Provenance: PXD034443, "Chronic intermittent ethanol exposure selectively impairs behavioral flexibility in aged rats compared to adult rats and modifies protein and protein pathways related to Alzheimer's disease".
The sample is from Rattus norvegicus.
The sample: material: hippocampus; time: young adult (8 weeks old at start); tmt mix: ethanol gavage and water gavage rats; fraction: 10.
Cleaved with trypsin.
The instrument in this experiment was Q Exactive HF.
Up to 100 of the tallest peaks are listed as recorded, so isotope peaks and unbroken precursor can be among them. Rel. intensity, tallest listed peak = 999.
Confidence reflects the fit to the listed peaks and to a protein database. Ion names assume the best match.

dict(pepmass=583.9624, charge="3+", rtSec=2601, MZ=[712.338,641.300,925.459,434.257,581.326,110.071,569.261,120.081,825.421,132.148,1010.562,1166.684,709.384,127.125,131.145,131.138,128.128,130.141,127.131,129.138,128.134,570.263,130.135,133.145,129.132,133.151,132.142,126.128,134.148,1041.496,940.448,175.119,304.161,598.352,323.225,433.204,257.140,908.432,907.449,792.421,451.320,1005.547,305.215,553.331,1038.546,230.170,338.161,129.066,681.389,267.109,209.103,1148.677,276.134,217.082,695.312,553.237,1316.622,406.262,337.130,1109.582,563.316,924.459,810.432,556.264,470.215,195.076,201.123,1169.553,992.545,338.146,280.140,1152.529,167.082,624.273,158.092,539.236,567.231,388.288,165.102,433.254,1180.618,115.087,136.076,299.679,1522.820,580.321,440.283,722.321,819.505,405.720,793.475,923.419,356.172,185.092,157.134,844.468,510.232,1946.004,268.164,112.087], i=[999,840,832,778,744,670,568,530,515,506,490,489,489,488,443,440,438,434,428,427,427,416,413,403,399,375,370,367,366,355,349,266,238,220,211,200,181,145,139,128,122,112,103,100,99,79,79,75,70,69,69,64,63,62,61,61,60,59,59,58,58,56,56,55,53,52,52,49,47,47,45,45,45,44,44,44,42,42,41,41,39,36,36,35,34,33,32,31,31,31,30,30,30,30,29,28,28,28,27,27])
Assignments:
- y1, 175.119
- y2, 304.161
- y3, 433.204
- y5, 641.300
- y6, 712.338
- y7, 825.421
- y8, 940.448
- y9, 1041.496
- y10, 1169.553
- y11, 1316.622
- b1, 434.257
- b2, 581.326
- b3, 709.384
- b4, 810.432
- b5, 925.459
- b6, 1038.546
- b7, 1109.582
- b8, 1180.618
- y1-NH3, 158.092
- y4-NH3, 553.237
- y5-NH3, 624.273
- y6-NH3, 695.312
- y8-NH3, 923.419
- y10-NH3, 1152.529
- b2-H2O, 563.316
- b4-H2O, 792.421
- b5-H2O, 907.449
- b5-NH3, 908.432
- a1, 406.262
- a2, 553.331
- a3, 681.389
- internal AH, 209.103
- internal TD, 217.082
- internal HE, 267.109
- internal FQ, 276.134
- internal AAH, 280.140
- internal AHE, 338.146
- imm H, 110.071
- imm R-NH3, 112.087
- imm F, 120.081
- intact tag, 305.215
- reporter, 126.128
- reporter, 127.125
- reporter, 127.131
- reporter, 128.128
- reporter, 128.134
- reporter, 129.132
- reporter, 129.138
- reporter, 130.135
- reporter, 130.141
- reporter, 131.138
- reporter, 131.145
- reporter, 132.142
- reporter, 132.148
- reporter, 133.145
- reporter, 133.151
- reporter, 134.148
Possible sequences:
1. (+304.21)-EFQTDLAAHEER [99%]
Modifications: a TMTpro tag on the N-terminus
Chemical formula: C69[13C]7H117N19[15N]2O26
Mass error: -0.0 ppm
Share of listed intensity explained: 79%
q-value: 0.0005
Observed mass: 1748.865 Da
Peptide ends: one end was not made by the enzyme
Order taken from the database: none